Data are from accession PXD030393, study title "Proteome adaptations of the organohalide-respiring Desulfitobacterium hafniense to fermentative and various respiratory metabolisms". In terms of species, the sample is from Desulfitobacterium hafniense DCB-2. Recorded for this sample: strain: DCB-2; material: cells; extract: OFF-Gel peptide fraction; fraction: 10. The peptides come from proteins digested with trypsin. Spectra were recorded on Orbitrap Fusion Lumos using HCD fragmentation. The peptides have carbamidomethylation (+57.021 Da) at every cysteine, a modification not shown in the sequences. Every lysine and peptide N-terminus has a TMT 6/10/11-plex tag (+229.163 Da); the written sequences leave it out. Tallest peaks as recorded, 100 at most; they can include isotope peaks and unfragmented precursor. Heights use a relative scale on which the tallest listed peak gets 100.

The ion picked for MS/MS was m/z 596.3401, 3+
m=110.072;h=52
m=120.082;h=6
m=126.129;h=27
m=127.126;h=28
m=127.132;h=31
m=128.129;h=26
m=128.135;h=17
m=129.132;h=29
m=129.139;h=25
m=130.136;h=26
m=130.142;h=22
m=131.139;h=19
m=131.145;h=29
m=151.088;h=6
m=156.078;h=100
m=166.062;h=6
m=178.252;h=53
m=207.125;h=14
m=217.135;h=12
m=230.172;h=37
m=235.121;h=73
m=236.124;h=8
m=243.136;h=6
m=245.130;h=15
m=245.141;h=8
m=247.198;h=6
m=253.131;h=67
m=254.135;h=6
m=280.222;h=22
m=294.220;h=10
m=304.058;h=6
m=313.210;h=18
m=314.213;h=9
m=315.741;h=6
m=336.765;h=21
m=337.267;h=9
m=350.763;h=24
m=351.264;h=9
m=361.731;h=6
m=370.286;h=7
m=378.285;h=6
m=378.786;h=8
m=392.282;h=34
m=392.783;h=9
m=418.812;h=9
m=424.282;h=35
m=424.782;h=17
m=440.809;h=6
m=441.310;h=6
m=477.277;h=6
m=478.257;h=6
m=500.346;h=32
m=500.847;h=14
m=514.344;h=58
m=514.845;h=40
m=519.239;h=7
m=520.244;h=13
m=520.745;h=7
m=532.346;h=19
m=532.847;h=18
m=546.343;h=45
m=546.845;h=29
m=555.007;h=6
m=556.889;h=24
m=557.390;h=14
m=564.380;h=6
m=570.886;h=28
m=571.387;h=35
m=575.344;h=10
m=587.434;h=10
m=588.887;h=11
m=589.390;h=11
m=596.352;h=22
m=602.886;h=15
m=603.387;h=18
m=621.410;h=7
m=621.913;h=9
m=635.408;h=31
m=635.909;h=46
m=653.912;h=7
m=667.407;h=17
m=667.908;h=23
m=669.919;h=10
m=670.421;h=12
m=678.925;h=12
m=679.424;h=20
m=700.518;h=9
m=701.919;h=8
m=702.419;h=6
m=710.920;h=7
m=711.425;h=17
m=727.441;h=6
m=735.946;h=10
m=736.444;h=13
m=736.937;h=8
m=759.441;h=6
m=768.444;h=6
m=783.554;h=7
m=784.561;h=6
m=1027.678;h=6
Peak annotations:
  156.078 y1 +H
  253.131 y2 +P
  587.434 b1 +K
  294.220 b1²⁺
  700.518 b2 +L
  350.763 b2²⁺
  424.282 b3²⁺ +M(ox)
  546.343 b5²⁺ +PF
  602.886 b6²⁺ +I
  667.407 b7²⁺ +E
  710.920 b8²⁺ +S
  235.121 y2-H2O
  783.554 b3-CH4SO
  1027.678 b5-CH4SO
  701.919 b8-H2O²⁺
  110.072 immonium H
  120.082 immonium F
  230.172 intact tag
  126.129 reporter
  127.126 reporter
  127.132 reporter
  128.129 reporter
  128.135 reporter
  129.132 reporter
  129.139 reporter
  130.136 reporter
  130.142 reporter
  131.139 reporter
  131.145 reporter
  236.124 y2-H2O iso1
  254.135 y2 iso1
  351.264 b2²⁺ iso1
  424.782 b3²⁺ iso1
  546.845 b5²⁺ iso1
  603.387 b6²⁺ iso1
  667.908 b7²⁺ iso1
  702.419 b8-H2O²⁺ iso1
  784.561 b3-CH4SO iso1
Top candidate: KLM(ox)PFIESNPH
Reliability: almost certain
Modified residues: oxidation on M3
Chemical formula: C76[13C]8H133N17[15N]2O21S
Bond coverage: 9 of 10
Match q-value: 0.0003
From protein: Electron-transferring-flavoprotein dehydrogenase (Dhaf_2774, B8FX79)
Protein positions: 364-374
Organism: Desulfitobacterium hafniense
Observed mass: 1785.998 Da
Residues the ladder does not order: P4-F5